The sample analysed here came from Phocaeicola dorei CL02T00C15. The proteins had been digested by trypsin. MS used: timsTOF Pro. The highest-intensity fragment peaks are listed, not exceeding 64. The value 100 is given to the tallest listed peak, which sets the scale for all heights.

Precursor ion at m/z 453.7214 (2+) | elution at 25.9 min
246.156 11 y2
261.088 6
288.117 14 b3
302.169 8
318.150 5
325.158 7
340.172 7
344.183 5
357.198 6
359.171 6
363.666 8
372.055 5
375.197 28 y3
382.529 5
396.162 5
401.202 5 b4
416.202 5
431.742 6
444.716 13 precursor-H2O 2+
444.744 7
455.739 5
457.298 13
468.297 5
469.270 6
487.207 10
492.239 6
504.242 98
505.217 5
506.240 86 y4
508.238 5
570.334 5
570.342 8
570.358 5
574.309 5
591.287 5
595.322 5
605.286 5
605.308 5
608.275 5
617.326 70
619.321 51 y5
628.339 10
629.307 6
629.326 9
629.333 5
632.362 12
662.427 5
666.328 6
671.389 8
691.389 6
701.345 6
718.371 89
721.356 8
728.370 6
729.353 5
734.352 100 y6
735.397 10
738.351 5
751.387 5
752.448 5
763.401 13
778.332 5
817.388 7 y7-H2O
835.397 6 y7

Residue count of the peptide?
The peptide has 8 residues.

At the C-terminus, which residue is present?
Arginine (R).

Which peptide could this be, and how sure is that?
ATDIMEAR, 99%